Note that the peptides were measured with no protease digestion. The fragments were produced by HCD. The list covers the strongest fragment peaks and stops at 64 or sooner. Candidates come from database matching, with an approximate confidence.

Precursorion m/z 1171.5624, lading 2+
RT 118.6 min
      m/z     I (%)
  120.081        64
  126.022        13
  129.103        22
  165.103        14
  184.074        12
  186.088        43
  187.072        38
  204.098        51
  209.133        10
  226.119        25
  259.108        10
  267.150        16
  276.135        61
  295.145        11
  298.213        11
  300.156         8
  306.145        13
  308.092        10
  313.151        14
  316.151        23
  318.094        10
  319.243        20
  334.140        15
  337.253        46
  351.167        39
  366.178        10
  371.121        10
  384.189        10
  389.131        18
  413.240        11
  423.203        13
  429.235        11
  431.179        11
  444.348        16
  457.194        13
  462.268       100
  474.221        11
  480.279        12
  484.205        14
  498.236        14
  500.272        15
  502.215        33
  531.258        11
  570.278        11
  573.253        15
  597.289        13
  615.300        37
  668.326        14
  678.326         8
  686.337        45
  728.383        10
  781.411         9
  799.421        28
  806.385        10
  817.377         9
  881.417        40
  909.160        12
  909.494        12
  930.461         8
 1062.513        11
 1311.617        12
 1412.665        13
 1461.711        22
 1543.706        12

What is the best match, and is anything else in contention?
ADSDLLALMTGKMNPQSAFFQG
Assignment confidence: 99%

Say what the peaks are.
imm(F) (120.081); y_2-H2O (186.088); b_2 (187.072); y_2 (204.098); int. PQ (226.119); int. FF-CO (267.150); int. FQ (276.135); int. FF (295.145); int. LLA (298.213); int. SAF (306.145); int. PQS (313.151); int. SDL (316.151); int. DSD (318.094); y_3-NH3 (334.140); y_3 (351.167); b_4-H2O (371.121); int. PQSA (384.189); b_4 (389.131); int. DLLA (413.240); int. FFQ (423.203); int. SDLL (429.235); int. DSDL (431.179); a_5 (474.221); b_5-H2O (484.205); y_4 (498.236); b_5 (502.215); int. PQSAF (531.258); b_6-H2O (597.289); b_6 (615.300); b_7-H2O (668.326); int. PQSAFF (678.326); b_7 (686.337); b_8-H2O (781.411); b_8 (799.421); y_8 (881.417); b_9 (930.461); y_12 (1311.617); y_13 (1412.665); b_14 (1461.711); y_14 (1543.706)

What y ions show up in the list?
y2, y3, y4, y8, y12, y13 and y14.

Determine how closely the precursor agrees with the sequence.
Referenced to the computed m/z of 1171.5614, the error is +0.9 ppm.

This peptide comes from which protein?
Sterol carrier protein 2 (Scp2, P32020), residues 500 to 521.

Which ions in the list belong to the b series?
b2, b4, b5, b6, b7, b8, b9 and b14.